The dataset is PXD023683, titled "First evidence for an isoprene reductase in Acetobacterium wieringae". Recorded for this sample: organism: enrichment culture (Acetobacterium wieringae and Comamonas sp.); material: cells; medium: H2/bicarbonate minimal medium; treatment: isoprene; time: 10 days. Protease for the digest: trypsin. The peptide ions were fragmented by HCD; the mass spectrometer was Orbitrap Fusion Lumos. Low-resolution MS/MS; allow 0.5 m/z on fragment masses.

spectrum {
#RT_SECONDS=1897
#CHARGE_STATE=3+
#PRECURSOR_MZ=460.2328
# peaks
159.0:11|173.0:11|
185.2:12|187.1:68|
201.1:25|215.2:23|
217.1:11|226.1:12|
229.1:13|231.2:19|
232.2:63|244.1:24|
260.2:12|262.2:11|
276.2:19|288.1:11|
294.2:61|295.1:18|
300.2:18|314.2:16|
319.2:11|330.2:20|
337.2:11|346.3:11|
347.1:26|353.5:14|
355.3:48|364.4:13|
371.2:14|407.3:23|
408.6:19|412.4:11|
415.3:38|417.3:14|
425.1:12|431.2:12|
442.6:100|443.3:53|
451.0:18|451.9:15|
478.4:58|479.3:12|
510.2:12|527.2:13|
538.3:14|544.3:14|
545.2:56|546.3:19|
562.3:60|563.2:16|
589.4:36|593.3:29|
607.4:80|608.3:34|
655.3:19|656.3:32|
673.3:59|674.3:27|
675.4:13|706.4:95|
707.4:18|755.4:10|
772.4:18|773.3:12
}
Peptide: KDEGDQVEAIFK
Assignment confidence: confident, 99%
Modified residues: none; Chemical formula: C60H95N15O22; Calculated monoisotopic mass: 1377.6776 Da; Error: -0.8 ppm; Bonds covered: 8 of 11; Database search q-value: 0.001; Order not shown by the fragments: K1-D2, G4-D5, F11-K12
Peak labels:
706.4,y6
607.4,y5
187.1,b3++
294.2,y2
673.3,b6
478.4,y4
545.2,b5
608.3,y5 13C
674.3,b6 13C
244.1,b2
407.3,y3
276.2,y2-H2O
655.3,b6-H2O
546.3,b5 13C
772.4,b7
707.4,y6 13C
527.2,b5-H2O
479.3,y4 13C
773.3,b7 13C
337.2,b6++